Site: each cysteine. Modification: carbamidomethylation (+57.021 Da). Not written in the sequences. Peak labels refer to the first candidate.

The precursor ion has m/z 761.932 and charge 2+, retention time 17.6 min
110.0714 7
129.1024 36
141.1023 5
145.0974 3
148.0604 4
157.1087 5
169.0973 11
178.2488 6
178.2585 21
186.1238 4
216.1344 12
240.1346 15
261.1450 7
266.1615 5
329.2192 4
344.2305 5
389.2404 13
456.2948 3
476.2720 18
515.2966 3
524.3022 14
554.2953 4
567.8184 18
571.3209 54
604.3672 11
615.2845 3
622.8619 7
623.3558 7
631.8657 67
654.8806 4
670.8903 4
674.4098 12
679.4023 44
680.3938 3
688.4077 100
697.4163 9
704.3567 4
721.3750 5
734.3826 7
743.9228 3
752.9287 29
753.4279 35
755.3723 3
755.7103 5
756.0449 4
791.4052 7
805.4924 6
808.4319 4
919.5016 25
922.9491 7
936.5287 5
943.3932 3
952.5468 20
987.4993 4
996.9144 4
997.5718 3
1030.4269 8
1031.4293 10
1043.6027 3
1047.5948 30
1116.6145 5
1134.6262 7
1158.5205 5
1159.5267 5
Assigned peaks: 148.0604 -> y1, 186.1238 -> int. GK, 216.1344 -> int. KS, 261.1450 -> y2, 329.2192 -> int. SKL, 344.2305 -> int. KKS, 389.2404 -> y3, 456.2948 -> b4, 476.2720 -> y4, 515.2966 -> b9-H2O²⁺, 524.3022 -> b9²⁺, 554.2953 -> b5-NH3, 567.8184 -> b10²⁺, 571.3209 -> b5, 604.3672 -> y5, 622.8619 -> b11-H2O²⁺, 623.3558 -> b11-NH3²⁺, 631.8657 -> b11²⁺, 679.4023 -> b12-H2O²⁺, 688.4077 -> b12²⁺, 734.3826 -> b6, 752.9287 -> parent-H2O²⁺, 753.4279 -> parent-NH3²⁺, 791.4052 -> b7, 919.5016 -> b8, 952.5468 -> y8, 1047.5948 -> b9, 1116.6145 -> b10-H2O, 1134.6262 -> b10
Possible peptides:
1. RLSVDYGKKSKLE	very high
Mods: none | Molecular formula: C67H115N19O21 | Monoisotopic mass: 1521.8515 Da | Intensity explained: 70% | Bonds covered: 9 of 12 | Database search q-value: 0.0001 | Measured neutral mass: 1521.849 Da | Order not fixed by the main ion series: R1-V4

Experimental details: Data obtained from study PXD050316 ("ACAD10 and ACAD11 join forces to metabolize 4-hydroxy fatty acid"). Sample origin: Homo sapiens. The digesting enzyme was Glu-C. MS/MS on Orbitrap Fusion Lumos, fragmentation by HCD.